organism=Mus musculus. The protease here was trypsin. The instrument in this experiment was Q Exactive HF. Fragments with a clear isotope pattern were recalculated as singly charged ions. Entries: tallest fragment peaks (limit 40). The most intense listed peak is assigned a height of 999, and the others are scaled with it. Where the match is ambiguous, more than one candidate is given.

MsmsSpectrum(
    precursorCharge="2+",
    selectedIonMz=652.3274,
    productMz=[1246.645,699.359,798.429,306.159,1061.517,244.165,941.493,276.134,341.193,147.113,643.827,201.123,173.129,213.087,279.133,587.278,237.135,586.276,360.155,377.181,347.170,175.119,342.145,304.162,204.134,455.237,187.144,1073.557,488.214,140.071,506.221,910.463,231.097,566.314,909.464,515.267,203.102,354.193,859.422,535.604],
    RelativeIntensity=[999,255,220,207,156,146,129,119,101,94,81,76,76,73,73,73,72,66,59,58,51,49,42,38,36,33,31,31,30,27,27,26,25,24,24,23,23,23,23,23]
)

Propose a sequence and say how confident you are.
ETFQVLNMHGK
Match confidence: very high, 99%

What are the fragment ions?
m/z 147.113: y1
m/z 203.102: a2
m/z 204.134: y2
m/z 213.087: b2-H2O
m/z 231.097: b2
m/z 341.193: y3
m/z 360.155: b3-H2O
m/z 377.181: int. TFQ
m/z 455.237: y8-NH3^2+
m/z 488.214: b4-H2O
m/z 506.221: b4
m/z 586.276: y5
m/z 587.278: b5-H2O
m/z 699.359: y6
m/z 798.429: y7
m/z 909.464: y8-NH3
m/z 910.463: y8-NH3 M+1
m/z 1073.557: y9